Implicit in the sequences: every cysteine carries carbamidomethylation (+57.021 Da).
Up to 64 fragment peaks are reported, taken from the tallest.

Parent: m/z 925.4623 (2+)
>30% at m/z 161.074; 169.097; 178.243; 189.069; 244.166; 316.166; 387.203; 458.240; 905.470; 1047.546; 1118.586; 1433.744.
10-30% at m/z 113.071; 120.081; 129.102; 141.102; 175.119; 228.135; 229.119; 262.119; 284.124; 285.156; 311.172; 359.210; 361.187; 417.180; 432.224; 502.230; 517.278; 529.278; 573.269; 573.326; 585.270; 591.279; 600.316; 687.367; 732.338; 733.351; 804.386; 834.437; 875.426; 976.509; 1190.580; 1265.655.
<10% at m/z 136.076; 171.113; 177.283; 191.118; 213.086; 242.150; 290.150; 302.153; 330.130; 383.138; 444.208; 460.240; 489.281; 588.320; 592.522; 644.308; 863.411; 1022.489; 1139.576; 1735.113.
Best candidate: GMLDPAFAAAAFNLTDPK
Confidence in the match: high, 99%
Alternatives: -
PTMs: none
Formula: C84H128N20O25S
Calculated mass: 1848.9080 Da
Precursor error: +1.1 ppm
Matched intensity: 71%
Order taken from the database: G1-M2, P5-A6, T15-D16, P17-K18
Explained peaks:
| m/z | ion |
|---|---|
| 244.166 | y2 |
| 169.097 | internal PA |
| 189.069 | b2 |
| 161.074 | a2 |
| 316.166 | internal PAF |
| 1118.586 | y11 |
| 1047.546 | y10 |
| 1433.744 | y14 |
| 387.203 | internal PAFA |
| 905.470 | y8 |
| 458.240 | internal PAFAA |
| 976.509 | y9 |
| 1265.655 | y12 |
| 141.102 | internal PA-CO |
| 834.437 | y7 |
| 687.367 | y6 |
| 284.124 | internal DPA |
| 229.119 | internal LD |
| 732.338 | b7 |
| 361.187 | internal AFAA |
| 228.135 | internal NL |
| 573.326 | y5 |
| 585.270 | b6 |
| 120.081 | immonium F |
| 529.278 | internal PAFAAA |
| 285.156 | internal AAAA |
| 262.119 | internal FN |
| 417.180 | b4 |
| 129.102 | y1-H2O |
| 213.086 | internal DP |
| 460.240 | y4 |
| 290.150 | internal AFA |
| 302.153 | b3 |
| 444.208 | internal NLTD |

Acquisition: Taxonomy: Prevotella intermedia ATCC 25611 = DSM 20706. Sample details: strain: ATCC 25611; medium: brain-heart infusion and tryptic soy broth with hemin, vitamin K and cysteine; time: 24 h growth. The peptides result from digestion with trypsin. Instrument for these spectra: Orbitrap Fusion Lumos.